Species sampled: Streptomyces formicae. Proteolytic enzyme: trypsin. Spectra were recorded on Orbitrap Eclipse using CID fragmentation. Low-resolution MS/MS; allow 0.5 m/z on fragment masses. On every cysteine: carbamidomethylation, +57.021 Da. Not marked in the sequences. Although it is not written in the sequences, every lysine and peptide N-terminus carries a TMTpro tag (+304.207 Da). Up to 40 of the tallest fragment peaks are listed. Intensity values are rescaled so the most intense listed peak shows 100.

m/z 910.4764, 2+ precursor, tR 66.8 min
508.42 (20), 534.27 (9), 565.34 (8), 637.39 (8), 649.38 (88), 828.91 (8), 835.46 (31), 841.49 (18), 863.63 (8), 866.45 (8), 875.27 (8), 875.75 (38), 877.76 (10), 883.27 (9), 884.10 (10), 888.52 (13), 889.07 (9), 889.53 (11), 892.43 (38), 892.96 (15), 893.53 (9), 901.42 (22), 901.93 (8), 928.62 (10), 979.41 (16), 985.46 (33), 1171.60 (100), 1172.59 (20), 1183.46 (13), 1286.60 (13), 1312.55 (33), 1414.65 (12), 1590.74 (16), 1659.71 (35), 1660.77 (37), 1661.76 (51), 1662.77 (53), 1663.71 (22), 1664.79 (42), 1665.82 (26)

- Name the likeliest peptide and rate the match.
  1) TQDWGSGFEGK: 0.99

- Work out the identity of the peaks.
  508.42: y2 | 534.27: b2 | 637.39: y3 | 649.38: b3 | 835.46: b4 | 841.49: y5 | 892.43: b5 | 901.42: p-18^2 | 928.62: y6 | 979.41: b6 | 985.46: y7 | 1171.60: y8 | 1172.59: y8 isotope | 1183.46: b8 | 1286.60: y9 | 1312.55: b9 | 1414.65: y10

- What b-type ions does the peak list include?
  b2, b3, b4, b5, b6, b8 and b9.